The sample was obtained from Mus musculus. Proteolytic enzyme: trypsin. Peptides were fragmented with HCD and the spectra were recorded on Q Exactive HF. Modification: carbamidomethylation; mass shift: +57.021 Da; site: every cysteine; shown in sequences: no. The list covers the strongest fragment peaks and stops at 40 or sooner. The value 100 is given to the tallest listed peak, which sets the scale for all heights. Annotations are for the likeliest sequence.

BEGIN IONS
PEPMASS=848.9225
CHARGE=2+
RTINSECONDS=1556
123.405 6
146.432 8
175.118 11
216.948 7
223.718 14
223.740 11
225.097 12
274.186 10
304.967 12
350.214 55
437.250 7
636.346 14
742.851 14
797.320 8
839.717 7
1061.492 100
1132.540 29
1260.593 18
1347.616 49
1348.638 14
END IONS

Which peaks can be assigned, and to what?
  175.118 y1
  274.186 y2
  1061.492 y9
  1132.540 y10
  1260.593 y11
  1347.616 y12
  742.851 y13++
  350.214 b3
  437.250 b4
  636.346 b6
  225.097 int(HS)

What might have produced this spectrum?
VLHSQAPQSSMQEVR
Confidence in the match: firm